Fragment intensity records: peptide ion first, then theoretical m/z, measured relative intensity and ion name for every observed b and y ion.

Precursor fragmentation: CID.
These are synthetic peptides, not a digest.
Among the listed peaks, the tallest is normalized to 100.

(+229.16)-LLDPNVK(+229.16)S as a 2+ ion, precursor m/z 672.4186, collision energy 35
343.254,8 b1
456.338,7 b2
463.308,5 y2
562.376,2 y3
571.365,100 b3
619.897,12 b7++
773.472,98 y5
881.529,3 b6
888.499,8 y6
1001.583,7 y7

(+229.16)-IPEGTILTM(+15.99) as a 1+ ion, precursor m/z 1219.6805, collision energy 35
343.254,4 b1
569.350,18 b3
626.371,4 b4
651.338,2 y6
727.419,24 b5
840.503,56 b6
877.434,100 y8
953.587,74 b7
1054.635,66 b8

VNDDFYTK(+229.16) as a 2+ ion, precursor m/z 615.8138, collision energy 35
214.119,5 b2
329.146,6 b3
376.276,44 y1
444.173,11 b4
451.745,2 y5++
477.323,100 y2
509.258,1 y6++
566.280,6 y7++
591.241,35 b5
640.387,90 y3
754.304,35 b6
787.455,21 y4
855.352,11 b7
902.482,12 y5
1017.509,14 y6

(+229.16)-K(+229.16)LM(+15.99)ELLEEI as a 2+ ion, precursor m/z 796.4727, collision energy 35
488.799,8 b4++
545.341,17 b5++
587.428,6 b1
601.883,30 b6++
666.404,61 b7++
700.512,3 b2
730.925,100 b8++
847.548,1 b3
976.590,2 b4
1089.674,3 b5
1202.758,4 b6
1331.801,1 b7

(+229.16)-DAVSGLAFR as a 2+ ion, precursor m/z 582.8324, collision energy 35
175.119,9 y1
322.187,3 y2
345.197,47 b1
393.224,5 y3
416.234,27 b2
506.309,3 y4
515.303,31 b3
563.330,9 y5
602.335,10 b4
650.362,35 y6
659.356,40 b5
749.430,25 y7
772.440,54 b6
820.468,69 y8
843.477,100 b7
990.546,36 b8

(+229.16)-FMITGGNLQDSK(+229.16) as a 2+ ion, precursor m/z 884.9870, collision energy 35
376.276,10 y1
377.239,31 b1
463.308,100 y2
508.279,55 b2
578.335,15 y3
621.363,44 b3
706.393,13 y4
722.411,28 b4
779.432,11 b5
819.477,12 y5
836.454,8 b6
933.520,8 y6
950.497,17 b7
990.542,15 y7
1047.563,40 y8
1063.581,14 b8
1148.611,65 y9
1191.639,12 b9
1261.695,25 y10
1306.666,86 b10
1392.735,23 y11
1393.698,18 b11